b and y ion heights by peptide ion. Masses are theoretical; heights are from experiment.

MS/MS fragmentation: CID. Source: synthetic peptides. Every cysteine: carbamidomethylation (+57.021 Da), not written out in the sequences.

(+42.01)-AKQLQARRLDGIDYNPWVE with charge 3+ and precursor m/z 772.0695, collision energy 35
247.1288	5 = y2
530.2609	14 = y4
611.8544	7 = b10++
644.3038	2 = y5
696.9072	4 = b12++
754.4206	19 = b13++
807.3672	1 = y6
835.9523	8 = b14++
892.9738	91 = b15++
941.5001	4 = b16++
1034.5398	100 = b17++
1035.4781	39 = y8
1037.0293	3 = y17++
1084.0740	36 = b18++
1092.4996	2 = y9

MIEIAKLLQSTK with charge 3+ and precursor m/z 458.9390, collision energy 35
245.1318	8 = b2
374.1744	2 = b3
444.7793	5 = y8++
487.2585	2 = b4
501.3213	11 = y9++
565.8426	100 = y10++
576.3351	1 = y5
622.3846	20 = y11++
689.4192	1 = y6

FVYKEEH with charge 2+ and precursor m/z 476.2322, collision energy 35
156.0768	8 = y1
247.1441	19 = b2
285.1194	7 = y2
353.1638	23 = y5++
398.6974	1 = b6++
402.6980	15 = y6++
410.2074	4 = b3
414.1619	8 = y3
538.3024	4 = b4
542.2569	15 = y4
667.3450	12 = b5
705.3203	100 = y5
796.3876	12 = b6
804.3887	4 = y6

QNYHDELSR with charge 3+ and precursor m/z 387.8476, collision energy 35
175.1190	18 = y1
188.1212	12 = y3++
243.1088	7 = b2
262.1510	100 = y2
272.1191	5 = b4++
310.1559	17 = y5++
329.6326	7 = b5++
375.2350	68 = y3
378.6854	35 = y6++
450.6960	12 = b7++
460.2170	82 = y7++
504.2776	20 = y4
517.2385	30 = y8++
543.2310	2 = b4
619.3046	17 = y5